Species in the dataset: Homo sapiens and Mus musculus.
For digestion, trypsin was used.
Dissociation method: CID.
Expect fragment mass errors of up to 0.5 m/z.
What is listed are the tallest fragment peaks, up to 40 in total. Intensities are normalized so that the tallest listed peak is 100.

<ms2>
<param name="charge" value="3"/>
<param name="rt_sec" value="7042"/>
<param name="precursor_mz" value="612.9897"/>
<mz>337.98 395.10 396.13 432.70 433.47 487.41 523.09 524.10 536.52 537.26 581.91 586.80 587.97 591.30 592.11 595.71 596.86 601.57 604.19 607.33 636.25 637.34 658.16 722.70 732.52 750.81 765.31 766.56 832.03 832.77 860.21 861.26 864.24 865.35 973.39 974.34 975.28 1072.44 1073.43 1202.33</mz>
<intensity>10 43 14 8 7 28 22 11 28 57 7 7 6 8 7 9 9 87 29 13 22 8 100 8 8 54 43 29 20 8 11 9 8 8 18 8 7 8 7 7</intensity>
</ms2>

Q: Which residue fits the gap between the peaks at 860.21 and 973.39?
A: A residue mass of 113.08, that of leucine or isoleucine (L/I), matches the observed gap of 113.18.

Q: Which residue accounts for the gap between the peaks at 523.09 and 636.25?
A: The gap equals 113.16 and corresponds to leucine or isoleucine (L/I), which has a residue mass of 113.08.

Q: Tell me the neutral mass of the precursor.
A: (m/z − 1.00728) × 3 = 1835.947 Da.

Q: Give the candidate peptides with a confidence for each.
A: (+229.16)-IASEDDLVEIQGYR (0.99)

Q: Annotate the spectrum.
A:
y2: 337.98
y3: 395.10
y7++: 432.70
b7++: 487.41
y4: 523.09
b8++: 537.26
y10-NH3++ or y10-H2O++: 595.71
b9++: 601.57
y10++: 604.19
y5: 636.25
y5 M+1: 637.34
b10++: 658.16
b12++: 750.81
y6: 765.31
b13++: 832.03
b6: 860.21
y7: 864.24
b7: 973.39
b7 M+1: 974.34
b8: 1072.44